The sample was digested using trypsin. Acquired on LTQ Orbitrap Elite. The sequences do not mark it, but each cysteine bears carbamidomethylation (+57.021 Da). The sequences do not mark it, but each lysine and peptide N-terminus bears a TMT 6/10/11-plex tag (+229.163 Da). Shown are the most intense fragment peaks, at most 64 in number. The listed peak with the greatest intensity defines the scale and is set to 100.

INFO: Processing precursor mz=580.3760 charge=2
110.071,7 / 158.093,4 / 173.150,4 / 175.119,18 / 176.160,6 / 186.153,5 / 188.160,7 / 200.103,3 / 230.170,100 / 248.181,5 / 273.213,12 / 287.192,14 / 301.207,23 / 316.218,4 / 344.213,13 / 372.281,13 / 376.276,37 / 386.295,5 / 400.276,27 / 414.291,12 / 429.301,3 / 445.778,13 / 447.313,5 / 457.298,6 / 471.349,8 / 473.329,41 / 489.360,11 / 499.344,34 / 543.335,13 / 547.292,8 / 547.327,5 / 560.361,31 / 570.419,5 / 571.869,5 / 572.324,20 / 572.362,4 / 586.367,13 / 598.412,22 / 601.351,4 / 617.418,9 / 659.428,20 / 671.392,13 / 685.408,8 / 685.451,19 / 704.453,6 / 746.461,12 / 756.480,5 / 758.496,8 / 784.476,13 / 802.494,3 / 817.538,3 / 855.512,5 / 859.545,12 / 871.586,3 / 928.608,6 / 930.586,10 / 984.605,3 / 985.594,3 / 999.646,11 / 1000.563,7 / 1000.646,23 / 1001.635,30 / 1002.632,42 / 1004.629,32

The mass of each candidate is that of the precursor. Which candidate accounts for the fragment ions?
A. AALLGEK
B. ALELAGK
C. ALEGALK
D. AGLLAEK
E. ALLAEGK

C, ALEGALK. The b and y ions that match come to 5 for A, 8 for B, 10 for C, 4 for D and 7 for E.

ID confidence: fairly high, 90%
Labelled peaks:
230.170  cleaved tag
273.213  a1+
301.207  b1+
376.276  y1+
386.295  a2+
414.291  b2+
471.349  y2-H2O+
489.360  y2+
543.335  b3+
571.869  prec-NH3++
617.418  y4+
671.392  b5+
746.461  y5+
756.480  a6+
784.476  b6+
859.545  y6+